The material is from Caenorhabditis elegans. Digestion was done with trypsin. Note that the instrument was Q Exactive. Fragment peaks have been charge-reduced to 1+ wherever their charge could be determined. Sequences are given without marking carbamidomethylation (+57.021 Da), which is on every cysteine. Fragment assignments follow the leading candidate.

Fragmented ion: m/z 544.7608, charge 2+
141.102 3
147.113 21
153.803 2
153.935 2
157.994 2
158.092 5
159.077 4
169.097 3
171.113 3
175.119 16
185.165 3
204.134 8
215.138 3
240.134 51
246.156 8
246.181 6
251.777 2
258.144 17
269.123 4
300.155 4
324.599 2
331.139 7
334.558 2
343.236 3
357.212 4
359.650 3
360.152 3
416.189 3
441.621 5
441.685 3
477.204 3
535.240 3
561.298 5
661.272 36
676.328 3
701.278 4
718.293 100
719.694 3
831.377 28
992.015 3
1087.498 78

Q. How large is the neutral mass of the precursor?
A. Neutral mass: 1087.507 Da; formula: (m/z − 1.00728) × 2.

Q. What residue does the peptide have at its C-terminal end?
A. The residue is arginine (R).

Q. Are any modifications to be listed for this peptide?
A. No.

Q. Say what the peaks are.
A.
m/z 175.119: y1
m/z 661.272: y5
m/z 331.139: y5++
m/z 718.293: y6
m/z 359.650: y6++
m/z 831.377: y7
m/z 416.189: y7++
m/z 159.077: b2
m/z 258.144: b3
m/z 158.092: y1-NH3
m/z 240.134: b3-H2O
m/z 171.113: int(IG)
m/z 269.123: int(GPN)
m/z 357.212: int(SVIG)

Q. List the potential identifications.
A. ASVIGPNCDR
ID confidence: 99%

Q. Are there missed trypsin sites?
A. No missed cleavages.

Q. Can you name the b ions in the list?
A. b2 and b3.

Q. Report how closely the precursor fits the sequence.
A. m/z (calc) = 544.7613; error = -0.9 ppm.